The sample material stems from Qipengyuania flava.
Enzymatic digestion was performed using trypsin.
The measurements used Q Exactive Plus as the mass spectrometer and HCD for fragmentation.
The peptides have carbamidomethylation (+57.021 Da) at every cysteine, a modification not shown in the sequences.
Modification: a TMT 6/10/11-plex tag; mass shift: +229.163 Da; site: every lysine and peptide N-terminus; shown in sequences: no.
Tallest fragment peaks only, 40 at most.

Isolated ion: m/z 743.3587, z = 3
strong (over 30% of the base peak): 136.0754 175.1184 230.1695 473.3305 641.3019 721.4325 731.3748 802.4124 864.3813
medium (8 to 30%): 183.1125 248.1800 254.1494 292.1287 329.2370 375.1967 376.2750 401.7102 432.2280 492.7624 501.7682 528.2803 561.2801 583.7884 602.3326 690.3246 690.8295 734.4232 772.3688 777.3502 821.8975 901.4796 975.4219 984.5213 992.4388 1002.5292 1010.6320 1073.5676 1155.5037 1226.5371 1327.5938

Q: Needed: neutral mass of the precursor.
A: M = (m/z − 1.00728) × 3 = 2227.054 Da.

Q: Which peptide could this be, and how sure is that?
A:
* VSGEEAVTAYQSSEWAER | 99%

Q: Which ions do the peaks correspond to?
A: 136.0754 [immonium Y], 175.1184 [y1], 230.1695 [cleaved tag], 292.1287 [internal-YQ], 329.2370 [b1], 375.1967 [y3], 561.2801 [y4], 602.3326 [b4], 690.3246 [y5], 731.3748 [b5], 777.3502 [y6], 802.4124 [b6], 864.3813 [y7], 901.4796 [b7], 975.4219 [y8-NH3], 984.5213 [b8-H2O], 992.4388 [y8], 1002.5292 [b8], 1073.5676 [b9], 1155.5037 [y9], 1226.5371 [y10], 1327.5938 [y11]

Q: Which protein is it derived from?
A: Aldehyde-activating protein (EKJ_13280, A0A3T1CHM6), residues 53 to 70; it is shared, with other genes numbering 1.